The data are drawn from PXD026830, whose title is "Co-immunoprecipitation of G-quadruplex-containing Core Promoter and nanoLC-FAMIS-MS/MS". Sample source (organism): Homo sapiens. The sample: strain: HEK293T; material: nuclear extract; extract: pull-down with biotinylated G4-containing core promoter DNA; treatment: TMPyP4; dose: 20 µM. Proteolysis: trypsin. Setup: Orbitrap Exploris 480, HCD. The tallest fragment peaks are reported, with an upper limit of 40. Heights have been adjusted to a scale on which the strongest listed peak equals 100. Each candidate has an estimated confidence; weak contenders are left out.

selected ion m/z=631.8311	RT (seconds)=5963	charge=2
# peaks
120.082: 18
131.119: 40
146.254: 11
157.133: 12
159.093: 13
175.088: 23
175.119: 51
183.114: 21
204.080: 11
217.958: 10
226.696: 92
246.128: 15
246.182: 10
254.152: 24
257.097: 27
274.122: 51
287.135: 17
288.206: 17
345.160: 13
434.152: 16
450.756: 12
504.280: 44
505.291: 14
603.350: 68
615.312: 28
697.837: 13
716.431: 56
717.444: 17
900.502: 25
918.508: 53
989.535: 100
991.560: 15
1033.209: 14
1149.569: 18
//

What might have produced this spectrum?
1. LC[Carbamidomethyl]AW[Oxidation]LVSELR [90%]

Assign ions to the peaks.
159.093 -> imm(W) | 175.119 -> y1 | 246.128 -> a2 | 274.122 -> b2 | 288.206 -> y2 | 345.160 -> b3 | 434.152 -> internal C[Carbamidomethyl]AW[Oxidation] | 450.756 -> y7-18^2 | 504.280 -> y4 | 603.350 -> y5 | 716.431 -> y6 | 900.502 -> y7-18 | 918.508 -> y7 | 989.535 -> y8 | 1149.569 -> y9